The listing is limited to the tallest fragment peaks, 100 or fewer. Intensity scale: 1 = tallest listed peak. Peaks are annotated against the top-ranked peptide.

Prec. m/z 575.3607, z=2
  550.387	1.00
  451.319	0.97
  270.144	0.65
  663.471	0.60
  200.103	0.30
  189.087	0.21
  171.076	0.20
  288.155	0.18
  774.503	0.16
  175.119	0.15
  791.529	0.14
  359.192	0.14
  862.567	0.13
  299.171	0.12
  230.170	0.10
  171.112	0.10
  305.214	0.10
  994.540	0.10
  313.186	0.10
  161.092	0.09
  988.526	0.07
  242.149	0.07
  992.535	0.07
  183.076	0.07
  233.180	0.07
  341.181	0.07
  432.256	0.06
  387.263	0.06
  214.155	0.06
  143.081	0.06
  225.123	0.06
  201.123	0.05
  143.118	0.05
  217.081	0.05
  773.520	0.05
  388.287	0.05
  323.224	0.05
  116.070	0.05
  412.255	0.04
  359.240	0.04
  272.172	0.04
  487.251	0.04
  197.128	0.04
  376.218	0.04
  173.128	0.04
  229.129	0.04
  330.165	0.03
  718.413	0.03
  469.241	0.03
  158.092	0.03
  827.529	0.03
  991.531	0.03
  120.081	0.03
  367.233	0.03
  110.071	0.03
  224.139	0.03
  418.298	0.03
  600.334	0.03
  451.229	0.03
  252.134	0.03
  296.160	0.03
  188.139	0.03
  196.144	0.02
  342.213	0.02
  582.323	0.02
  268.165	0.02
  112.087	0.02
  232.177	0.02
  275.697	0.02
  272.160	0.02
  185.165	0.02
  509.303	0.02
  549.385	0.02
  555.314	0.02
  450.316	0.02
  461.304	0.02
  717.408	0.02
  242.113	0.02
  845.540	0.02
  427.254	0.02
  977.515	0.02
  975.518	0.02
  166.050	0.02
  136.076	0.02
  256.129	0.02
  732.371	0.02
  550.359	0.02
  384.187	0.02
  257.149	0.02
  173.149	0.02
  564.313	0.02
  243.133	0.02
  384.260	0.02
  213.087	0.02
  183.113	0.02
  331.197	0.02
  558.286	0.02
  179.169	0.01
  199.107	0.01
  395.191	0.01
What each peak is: {"y1": 451.319, "y2": 550.387, "y3": 663.471, "y4": 791.529, "y5": 862.567, "b2": 189.087, "b3": 288.155, "b4": 359.192, "b5": 487.251, "b6": 600.334, "y4-H2O": 773.520, "y4-NH3": 774.503, "y5-NH3": 845.540, "b2-H2O": 171.076, "b3-H2O": 270.144, "b4-H2O": 341.181, "b5-H2O": 469.241, "b6-H2O": 582.323, "a2": 161.092, "a4": 331.197, "int(VA-CO)": 143.118, "int(VA)": 171.112, "int(TV-CO)": 173.128, "int(TV-H2O)": 183.113, "int(AQ)": 200.103, "int(TV)": 201.123, "int(QL-CO)": 214.155, "int(QL)": 242.149, "int(TVA)": 272.160, "int(VAQ)": 299.171, "int(AQL)": 313.186, "int(VAQL)": 412.255, "cleaved tag": 305.214}
Candidate: STVAQLVK(+304.21)
Match confidence: 99%
Modifications: a TMTpro tag on K8
Molecular formula: C45[13C]7H93N11[15N]2O15
Mass error: -1.8 ppm
Explained intensity: 72%
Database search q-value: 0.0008
Protein match: ATP synthase F(1) complex subunit alpha, mitochondrial (ATP5F1A, P25705)
Protein's organism: Homo sapiens
Observed mass: 1148.707 Da

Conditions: This one is from Homo sapiens. Proteolytic enzyme: trypsin. Spectra from Orbitrap Exploris 480, fragmentation method HCD.